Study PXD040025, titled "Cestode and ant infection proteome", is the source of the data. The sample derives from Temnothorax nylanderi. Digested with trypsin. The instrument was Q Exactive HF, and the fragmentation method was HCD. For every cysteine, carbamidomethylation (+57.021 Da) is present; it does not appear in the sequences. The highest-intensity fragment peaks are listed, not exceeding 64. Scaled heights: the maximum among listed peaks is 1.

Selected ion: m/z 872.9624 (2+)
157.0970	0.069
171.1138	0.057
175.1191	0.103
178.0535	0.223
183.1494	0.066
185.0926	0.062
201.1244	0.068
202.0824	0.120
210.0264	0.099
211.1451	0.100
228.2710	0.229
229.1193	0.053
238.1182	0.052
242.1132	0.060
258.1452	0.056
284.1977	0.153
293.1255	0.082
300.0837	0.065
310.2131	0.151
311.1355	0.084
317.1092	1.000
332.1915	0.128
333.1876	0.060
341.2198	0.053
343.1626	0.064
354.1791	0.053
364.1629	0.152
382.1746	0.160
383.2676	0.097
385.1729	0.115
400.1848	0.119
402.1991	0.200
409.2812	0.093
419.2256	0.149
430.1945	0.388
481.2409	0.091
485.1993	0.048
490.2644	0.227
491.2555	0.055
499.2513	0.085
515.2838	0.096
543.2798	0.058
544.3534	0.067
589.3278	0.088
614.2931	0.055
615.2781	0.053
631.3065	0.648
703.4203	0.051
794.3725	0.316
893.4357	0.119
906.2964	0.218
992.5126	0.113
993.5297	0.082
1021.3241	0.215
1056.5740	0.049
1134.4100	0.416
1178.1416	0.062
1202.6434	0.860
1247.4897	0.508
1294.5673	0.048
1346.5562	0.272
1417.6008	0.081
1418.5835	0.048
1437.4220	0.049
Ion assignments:
y6+: 631.3065
y7+: 794.3725
y8+: 893.4357
y9+: 992.5126
y11+: 1202.6434
b2+: 202.0824
b3+: 317.1092
b4+: 430.1945
b5+: 543.2798
y2-H2O+: 258.1452
y4-H2O+: 402.1991
b3-NH3+: 300.0837
a5+: 515.2838
internal-PLV: 310.2131
internal-NDL: 343.1626
internal-PLVV: 409.2812
internal-PNSGE: 485.1993
Sequence: SNDLIPLVVYPNSGEK - 0.99
Mass error: +3.4 ppm
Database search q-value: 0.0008
Protein: Uncharacterized protein LOC112460374 (LOC112460374, A0A6J1QHW4)
Protein positions: 249-264
Precursor neutral mass: 1743.910 Da
Stretches of unproven order: S1-N2, P6-L7, P11-K16